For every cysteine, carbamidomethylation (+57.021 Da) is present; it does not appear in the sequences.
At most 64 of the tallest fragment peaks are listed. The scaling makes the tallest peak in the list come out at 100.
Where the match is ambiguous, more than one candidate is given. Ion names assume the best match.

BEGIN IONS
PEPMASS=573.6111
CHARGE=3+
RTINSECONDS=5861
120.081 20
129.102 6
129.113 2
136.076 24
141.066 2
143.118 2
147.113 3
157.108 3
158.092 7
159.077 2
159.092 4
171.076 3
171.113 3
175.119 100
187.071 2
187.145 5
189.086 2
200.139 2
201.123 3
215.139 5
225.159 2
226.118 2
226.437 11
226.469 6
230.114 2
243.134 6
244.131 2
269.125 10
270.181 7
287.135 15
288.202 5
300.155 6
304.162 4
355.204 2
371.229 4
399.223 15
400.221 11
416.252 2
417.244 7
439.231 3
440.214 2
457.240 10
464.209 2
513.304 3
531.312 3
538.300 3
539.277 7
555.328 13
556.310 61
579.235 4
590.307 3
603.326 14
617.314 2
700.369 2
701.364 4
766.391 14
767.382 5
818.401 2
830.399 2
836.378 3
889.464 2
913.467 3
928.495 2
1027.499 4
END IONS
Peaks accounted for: 175.119: y1 +R; 288.202: y2 +L; 417.244: y3 +E; 603.326: y4 +W; 766.391: y5 +Y; 913.467: y6 +F; 457.240: y6²⁺; 1027.499: y7 +N; 187.071: b2 +AD; 300.155: b3 +I; 157.108: y1-H2O; 158.092: y1-NH3; 400.221: y3-NH3; 159.077: a2; 215.139: internal-EL-CO; 230.114: internal-TQ; 243.134: internal-EL; 120.081: imm. F; 129.113: imm. R; 136.076: imm. Y; 159.092: imm. W
Ranking:
#1 ADIYTQNFYWELR	very strong, 99%
PTMs: none; Share of listed intensity explained: 51%; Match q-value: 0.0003; Protein match: Cholesterol side-chain cleavage enzyme, mitochondrial (CYP11A1, P05108); Residues: 277-289; Residues whose order the peaks leave open: A1-D2, Y4-Q6

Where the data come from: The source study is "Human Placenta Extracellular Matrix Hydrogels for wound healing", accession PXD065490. The analysed material came from Homo sapiens. Recorded for this sample: material: decellularized placental extracellular matrix. Proteins were proteolysed with trypsin. Spectra were acquired on Orbitrap Exploris 480.